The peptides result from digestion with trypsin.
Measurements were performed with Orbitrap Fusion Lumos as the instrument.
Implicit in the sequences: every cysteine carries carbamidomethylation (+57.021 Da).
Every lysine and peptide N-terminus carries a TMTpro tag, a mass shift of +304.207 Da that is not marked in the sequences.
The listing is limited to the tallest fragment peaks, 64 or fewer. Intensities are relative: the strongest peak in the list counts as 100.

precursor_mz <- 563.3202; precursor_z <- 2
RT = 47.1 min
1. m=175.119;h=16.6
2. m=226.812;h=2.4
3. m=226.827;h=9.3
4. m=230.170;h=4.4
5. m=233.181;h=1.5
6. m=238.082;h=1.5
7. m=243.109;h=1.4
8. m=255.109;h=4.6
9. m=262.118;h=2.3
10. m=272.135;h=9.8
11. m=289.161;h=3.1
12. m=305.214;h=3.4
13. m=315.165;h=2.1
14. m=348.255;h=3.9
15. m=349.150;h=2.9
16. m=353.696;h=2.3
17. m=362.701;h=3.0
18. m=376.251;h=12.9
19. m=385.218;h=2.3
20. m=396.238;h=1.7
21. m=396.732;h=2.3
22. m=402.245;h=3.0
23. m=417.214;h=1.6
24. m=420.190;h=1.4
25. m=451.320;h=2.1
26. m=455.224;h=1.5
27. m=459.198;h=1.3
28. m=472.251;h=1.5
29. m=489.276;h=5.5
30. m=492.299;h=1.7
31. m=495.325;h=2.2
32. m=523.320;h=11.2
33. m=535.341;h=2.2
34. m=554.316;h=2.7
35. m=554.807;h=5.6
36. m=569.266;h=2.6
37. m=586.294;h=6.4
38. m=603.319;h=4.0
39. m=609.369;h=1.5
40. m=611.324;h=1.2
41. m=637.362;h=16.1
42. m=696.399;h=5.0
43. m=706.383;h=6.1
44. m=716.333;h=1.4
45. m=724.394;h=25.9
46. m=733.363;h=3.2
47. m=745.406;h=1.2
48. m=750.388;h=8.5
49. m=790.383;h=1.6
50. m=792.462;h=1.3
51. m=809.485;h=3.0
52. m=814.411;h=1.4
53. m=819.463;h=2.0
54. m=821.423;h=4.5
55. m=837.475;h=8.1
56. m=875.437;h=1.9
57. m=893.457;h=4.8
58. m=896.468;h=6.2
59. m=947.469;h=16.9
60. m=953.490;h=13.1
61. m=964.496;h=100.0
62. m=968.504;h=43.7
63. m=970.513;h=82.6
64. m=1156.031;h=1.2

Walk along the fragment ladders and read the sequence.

The precursor, m/z 563.3202 with charge state 2+, has neutral mass 1124.626 Da.

Take water plus a proton (19.018) as the start and read the y series from the C-terminus:
y1 175.119: +156.101 = R
y2 289.161: +114.042 = N
y3 402.245: +113.084 = L/I
y4 489.276: +87.031 = S
y5 603.319: +114.043 = N
y6 750.388: +147.069 = F
From the last y ion to the intact peptide (MH+): 375.25 = A with the terminal +304.21

Beginning at a proton (1.007), read the b ions from the N-terminus:
b1 376.251: +375.244 = A with the terminal +304.21
b2 523.320: +147.069 = F
b3 637.362: +114.042 = N
b4 724.394: +87.032 = S
b5 837.475: +113.081 = L/I
What remains between the final b ion and the whole peptide (MH+, less water)? 270.15 = maybe N + R; order not shown

The matching sequence is AFNSLNR, which has a calculated mass of 1124.626 Da. The masses do not tell L from I, so that choice is not read from the ladders.

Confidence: 99%
Fragment matches: 175.12 y1 +R | 289.16 y2 +N | 402.25 y3 +L | 489.28 y4 +S | 603.32 y5 +N | 750.39 y6 +F | 376.25 b1 +A | 523.32 b2 +F | 637.36 b3 +N | 724.39 b4 +S | 837.48 b5 +L | 272.14 y2-NH3 | 385.22 y3-NH3 | 472.25 y4-NH3 | 586.29 y5-NH3 | 733.36 y6-NH3 | 706.38 b4-H2O | 819.46 b5-H2O | 348.26 a1 | 495.33 a2 | 609.37 a3 | 696.40 a4 | 809.49 a5 | 554.32 p-H2O++ | 554.81 p-NH3++ | 315.17 internal NSL | 349.15 internal FNS | 305.21 cleaved tag